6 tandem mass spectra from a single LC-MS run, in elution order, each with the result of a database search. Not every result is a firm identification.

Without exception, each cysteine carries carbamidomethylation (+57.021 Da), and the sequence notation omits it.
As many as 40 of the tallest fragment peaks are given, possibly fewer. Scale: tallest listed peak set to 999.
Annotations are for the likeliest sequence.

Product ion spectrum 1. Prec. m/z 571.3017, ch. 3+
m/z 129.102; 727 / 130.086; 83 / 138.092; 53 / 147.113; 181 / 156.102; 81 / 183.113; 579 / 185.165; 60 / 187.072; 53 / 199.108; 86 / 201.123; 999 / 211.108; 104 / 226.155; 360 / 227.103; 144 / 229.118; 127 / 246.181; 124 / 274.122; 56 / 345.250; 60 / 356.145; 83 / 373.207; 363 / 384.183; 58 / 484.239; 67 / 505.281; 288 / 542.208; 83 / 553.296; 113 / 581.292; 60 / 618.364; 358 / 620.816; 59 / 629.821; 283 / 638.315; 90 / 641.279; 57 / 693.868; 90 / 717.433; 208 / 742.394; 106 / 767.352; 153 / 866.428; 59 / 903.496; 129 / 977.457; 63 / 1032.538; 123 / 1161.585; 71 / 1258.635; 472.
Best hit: not identified

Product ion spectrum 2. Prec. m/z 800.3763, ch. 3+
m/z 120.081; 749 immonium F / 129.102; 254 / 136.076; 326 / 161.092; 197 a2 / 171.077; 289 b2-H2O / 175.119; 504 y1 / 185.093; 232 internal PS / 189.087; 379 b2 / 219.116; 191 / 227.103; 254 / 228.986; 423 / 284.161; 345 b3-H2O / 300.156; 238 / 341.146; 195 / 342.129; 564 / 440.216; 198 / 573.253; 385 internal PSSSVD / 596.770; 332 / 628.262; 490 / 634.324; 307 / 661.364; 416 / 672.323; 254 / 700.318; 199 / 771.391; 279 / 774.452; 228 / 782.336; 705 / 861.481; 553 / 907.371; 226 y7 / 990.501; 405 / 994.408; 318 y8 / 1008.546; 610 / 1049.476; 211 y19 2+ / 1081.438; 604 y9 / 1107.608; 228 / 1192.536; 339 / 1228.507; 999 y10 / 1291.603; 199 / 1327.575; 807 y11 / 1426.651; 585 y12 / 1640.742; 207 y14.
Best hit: TSLPSSSVDVVVFSSSFHDMDR
Conf.: probable

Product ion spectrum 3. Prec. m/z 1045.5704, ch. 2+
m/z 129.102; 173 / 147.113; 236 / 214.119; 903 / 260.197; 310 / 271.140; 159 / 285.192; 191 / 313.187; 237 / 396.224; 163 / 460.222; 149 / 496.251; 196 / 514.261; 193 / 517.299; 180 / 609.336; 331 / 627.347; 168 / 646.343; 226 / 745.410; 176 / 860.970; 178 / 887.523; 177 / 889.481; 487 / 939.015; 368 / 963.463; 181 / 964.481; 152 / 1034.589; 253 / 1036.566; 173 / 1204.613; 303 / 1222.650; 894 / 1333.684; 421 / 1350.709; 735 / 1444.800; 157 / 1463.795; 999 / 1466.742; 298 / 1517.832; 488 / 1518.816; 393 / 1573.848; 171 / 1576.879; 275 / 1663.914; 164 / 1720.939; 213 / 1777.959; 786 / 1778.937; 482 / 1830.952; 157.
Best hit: none found

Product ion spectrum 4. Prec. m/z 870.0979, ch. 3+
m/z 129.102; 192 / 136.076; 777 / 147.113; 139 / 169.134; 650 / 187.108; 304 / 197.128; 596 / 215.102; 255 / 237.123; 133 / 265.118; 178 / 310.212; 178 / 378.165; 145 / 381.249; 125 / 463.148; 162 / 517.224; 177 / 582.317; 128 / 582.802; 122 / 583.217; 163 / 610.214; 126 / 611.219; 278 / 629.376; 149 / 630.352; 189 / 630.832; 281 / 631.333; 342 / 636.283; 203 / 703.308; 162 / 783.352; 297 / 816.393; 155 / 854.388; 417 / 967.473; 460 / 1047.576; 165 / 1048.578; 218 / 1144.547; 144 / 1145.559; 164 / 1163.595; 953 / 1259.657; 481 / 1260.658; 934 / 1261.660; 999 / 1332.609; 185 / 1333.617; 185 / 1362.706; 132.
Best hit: no reliable match

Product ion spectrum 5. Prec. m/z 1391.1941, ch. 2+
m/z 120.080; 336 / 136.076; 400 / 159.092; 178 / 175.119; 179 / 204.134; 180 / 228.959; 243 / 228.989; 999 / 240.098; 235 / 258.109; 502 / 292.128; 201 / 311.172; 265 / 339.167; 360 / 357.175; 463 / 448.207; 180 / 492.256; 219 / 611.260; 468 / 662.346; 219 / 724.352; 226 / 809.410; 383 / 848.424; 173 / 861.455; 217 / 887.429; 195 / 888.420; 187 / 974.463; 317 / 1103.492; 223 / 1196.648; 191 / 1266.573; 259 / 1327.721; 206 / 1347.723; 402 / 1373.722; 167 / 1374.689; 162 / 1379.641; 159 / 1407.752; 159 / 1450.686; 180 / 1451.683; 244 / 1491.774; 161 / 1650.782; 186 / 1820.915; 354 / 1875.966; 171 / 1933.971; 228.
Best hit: no reliable match

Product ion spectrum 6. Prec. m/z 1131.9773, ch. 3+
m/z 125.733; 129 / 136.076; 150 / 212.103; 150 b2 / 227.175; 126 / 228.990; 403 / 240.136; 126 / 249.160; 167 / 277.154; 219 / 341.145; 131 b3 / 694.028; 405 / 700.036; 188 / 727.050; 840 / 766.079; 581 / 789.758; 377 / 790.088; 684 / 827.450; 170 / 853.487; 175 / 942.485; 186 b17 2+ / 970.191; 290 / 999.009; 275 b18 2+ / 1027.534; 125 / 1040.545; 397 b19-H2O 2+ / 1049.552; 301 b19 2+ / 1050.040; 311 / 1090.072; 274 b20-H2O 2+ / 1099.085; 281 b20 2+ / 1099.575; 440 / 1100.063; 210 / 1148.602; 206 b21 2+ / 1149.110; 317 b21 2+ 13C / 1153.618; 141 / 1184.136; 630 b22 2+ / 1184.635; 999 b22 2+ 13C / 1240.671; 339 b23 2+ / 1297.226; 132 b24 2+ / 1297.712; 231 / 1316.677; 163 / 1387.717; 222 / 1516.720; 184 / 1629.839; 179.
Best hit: NPEKPGMSIGFHQLFSLLTVVAIILNSLAIVA via the M+1 peak
Conf.: probable

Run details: Recorded for this sample: organism: Metallosphaera javensis; material: whole cells; treatment: none (host monoculture). Digested with trypsin. How were the spectra acquired? On Orbitrap Exploris 480, using HCD.